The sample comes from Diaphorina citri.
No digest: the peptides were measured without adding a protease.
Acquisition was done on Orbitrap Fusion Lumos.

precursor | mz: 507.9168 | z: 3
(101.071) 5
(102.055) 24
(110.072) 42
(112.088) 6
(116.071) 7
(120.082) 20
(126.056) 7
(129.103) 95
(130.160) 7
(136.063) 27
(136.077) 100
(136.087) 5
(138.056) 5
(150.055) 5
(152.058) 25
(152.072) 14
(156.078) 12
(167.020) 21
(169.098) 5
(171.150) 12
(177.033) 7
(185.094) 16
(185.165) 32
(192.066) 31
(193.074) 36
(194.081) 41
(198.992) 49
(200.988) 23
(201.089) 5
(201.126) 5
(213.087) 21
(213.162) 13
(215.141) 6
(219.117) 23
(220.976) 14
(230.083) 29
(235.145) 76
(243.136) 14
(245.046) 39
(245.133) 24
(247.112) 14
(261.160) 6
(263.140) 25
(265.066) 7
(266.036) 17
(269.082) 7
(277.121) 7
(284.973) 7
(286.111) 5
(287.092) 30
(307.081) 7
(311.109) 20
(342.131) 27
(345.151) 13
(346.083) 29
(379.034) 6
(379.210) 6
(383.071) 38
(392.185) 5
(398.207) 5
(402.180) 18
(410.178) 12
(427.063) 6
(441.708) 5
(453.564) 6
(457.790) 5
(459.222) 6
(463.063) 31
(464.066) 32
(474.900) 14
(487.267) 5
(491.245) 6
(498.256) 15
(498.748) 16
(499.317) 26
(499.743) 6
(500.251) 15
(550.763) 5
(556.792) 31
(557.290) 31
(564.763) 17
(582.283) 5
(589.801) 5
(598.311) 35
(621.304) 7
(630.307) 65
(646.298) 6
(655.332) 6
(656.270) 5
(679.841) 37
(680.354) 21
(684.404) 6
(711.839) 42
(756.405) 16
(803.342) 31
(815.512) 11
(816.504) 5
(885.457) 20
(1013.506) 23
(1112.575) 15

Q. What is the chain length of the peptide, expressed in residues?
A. It has 12 residues.

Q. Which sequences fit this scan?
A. VYM[+15.9949]VQETRTHEI 99%

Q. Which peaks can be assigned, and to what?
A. 101.071 is imm Q, 102.055 is imm E, 110.072 is imm H, 112.088 is imm R-17, 136.077 is imm Y, 235.145 is a2, 243.136 is y2-18, 245.133 is b2-18, 263.140 is b2, 398.207 is y3, 410.178 is b3, 474.900 is y11^3, 498.256 is y8-18^2, 498.748 is y8-17^2, 556.792 is y9^2, 557.290 is y9^2 13C, 598.311 is y10-64^2, 621.304 is y10-18^2, 630.307 is y10^2, 679.841 is y11-64^2, 711.839 is y11^2, 756.405 is y6, 885.457 is y7, 1013.506 is y8, 1112.575 is y9